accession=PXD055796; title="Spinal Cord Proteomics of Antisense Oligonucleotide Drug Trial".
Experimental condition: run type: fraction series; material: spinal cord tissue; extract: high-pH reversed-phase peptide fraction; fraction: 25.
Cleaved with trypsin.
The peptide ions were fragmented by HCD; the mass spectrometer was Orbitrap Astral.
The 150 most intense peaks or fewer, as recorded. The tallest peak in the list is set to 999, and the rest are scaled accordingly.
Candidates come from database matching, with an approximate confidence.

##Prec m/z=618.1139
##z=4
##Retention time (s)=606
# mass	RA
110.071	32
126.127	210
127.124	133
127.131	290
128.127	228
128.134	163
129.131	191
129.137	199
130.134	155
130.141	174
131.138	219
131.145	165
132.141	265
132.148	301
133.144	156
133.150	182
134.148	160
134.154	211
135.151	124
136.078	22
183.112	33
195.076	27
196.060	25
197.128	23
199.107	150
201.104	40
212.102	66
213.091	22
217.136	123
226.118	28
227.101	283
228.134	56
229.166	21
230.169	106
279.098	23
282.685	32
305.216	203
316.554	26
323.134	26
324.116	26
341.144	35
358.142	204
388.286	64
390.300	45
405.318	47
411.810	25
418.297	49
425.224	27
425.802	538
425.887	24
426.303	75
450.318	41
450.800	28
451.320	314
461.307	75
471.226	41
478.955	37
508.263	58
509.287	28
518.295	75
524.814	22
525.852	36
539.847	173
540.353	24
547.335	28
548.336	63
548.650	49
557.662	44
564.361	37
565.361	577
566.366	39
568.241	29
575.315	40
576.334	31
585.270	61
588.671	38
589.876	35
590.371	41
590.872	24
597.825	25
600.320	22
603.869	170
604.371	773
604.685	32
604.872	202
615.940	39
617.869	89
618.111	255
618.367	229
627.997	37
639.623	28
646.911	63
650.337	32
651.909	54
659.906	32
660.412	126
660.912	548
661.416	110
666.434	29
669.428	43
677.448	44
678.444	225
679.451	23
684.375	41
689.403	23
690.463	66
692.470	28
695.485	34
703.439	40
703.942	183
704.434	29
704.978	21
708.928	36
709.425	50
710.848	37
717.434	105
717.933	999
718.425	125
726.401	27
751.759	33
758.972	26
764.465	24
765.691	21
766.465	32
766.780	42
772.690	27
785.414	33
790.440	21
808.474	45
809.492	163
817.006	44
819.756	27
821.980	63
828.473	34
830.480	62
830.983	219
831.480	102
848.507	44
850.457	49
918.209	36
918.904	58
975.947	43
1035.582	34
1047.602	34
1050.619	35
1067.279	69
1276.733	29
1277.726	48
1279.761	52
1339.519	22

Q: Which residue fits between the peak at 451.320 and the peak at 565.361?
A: Taking the difference yields 114.041, in agreement with asparagine (N), residue mass 114.043.

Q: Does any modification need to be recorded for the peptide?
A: Yes, it bears a TMTpro tag on the N-terminus, a TMTpro tag on K2 and a TMTpro tag on K13.

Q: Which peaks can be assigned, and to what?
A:
451.32	y_1
565.36	y_2
678.44	y_3
809.49	y_4
1035.58	y_6
518.30	y_6(2+)
575.32	y_7(2+)
418.30	b_1
425.80	b_2(2+)
539.85	b_4(2+)
604.37	b_5(2+)
660.91	b_6(2+)
717.93	b_7(2+)
766.47	b_8(2+)
830.98	b_9(2+)
548.34	y_2-NH3
509.29	y_6-H2O(2+)
651.91	b_6-H2O(2+)
708.93	b_7-H2O(2+)
709.43	b_7-NH3(2+)
821.98	b_9-H2O(2+)
390.30	a_1
618.11	parent(4+)
199.11	internal-PE-CO
212.10	internal-NP
227.10	internal-PE
228.13	internal-IN
323.13	internal-NPE-H2O
341.14	internal-NPE
358.14	internal-PME
471.23	internal-PMEI
585.27	internal-PMEIN
790.44	internal-K(+304.21)PME
305.22	whole tag
126.13	reporter
127.12	reporter
127.13	reporter
128.13	reporter
128.13	reporter
129.13	reporter
129.14	reporter
130.13	reporter
130.14	reporter
131.14	reporter
131.15	reporter
132.14	reporter
132.15	reporter
133.14	reporter
133.15	reporter
134.15	reporter
134.15	reporter
135.15	reporter
426.30	b_2(2+) 13C
540.35	b_4(2+) 13C
566.37	y_2 13C
604.87	b_5(2+) 13C
618.37	parent(4+) 13C
661.42	b_6(2+) 13C
679.45	y_3 13C
831.48	b_9(2+) 13C

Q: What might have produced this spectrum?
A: (+304.21)-LK(+304.21)PMEINPEMLNK(+304.21) (0.99)

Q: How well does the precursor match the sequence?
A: Calculation gives m/z 618.1152, hence an error of -2.1 ppm.

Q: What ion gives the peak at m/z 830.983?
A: m/z: 830.983 | Ion: b_9(2+) | Description: the first 9 residues (LKPMEINPE), charge 2+

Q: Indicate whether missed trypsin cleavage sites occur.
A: No missed sites.